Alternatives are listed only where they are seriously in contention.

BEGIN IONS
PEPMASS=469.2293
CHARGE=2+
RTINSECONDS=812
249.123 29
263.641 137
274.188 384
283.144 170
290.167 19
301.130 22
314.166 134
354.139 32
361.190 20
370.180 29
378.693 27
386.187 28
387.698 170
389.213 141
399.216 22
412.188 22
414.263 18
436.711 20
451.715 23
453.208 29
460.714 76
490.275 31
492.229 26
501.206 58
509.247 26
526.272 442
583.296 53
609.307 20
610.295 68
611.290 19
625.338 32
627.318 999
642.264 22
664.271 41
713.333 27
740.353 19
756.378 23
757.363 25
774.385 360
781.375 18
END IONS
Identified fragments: y2 +VR = 274.188, y3 +D = 389.213, y4 +H = 526.272, y4^2 = 263.641, y5 +T = 627.318, y5^2 = 314.166, y6 +F = 774.385, y6^2 = 387.698, b3 +YFT = 412.188, b5 +HD = 664.271, y4-NH3 = 509.247, y5-H2O = 609.307, y5-NH3 = 610.295, y6-H2O = 756.378, y6-NH3 = 757.363, y6-H2O^2 = 378.693, a2 = 283.144, precursor-NH3^2 = 460.714, int. FT = 249.123, int. THD = 354.139, int. THDV = 453.208, int. FTHD = 501.206
Putative IDs: {"YFTHDVR": "99%"}
Monoisotopic mass: 936.4454 Da | Precursor mass error: -1.4 ppm | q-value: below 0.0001 | Precursor neutral mass: 936.444 Da | Residues the ladder does not order: V6-R7

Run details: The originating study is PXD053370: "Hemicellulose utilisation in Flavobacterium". Organism of origin: Flavobacterium sp. F52. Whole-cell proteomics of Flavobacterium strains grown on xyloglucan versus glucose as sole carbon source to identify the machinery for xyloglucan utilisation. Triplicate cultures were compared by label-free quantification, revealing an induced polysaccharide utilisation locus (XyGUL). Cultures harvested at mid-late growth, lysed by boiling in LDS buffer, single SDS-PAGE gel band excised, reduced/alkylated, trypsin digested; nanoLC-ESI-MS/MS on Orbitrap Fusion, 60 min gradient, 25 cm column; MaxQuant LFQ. Experimental condition: material: whole cells; medium: minimal A medium with glucose. Protease: trypsin. For these measurements the instrument was Orbitrap Fusion.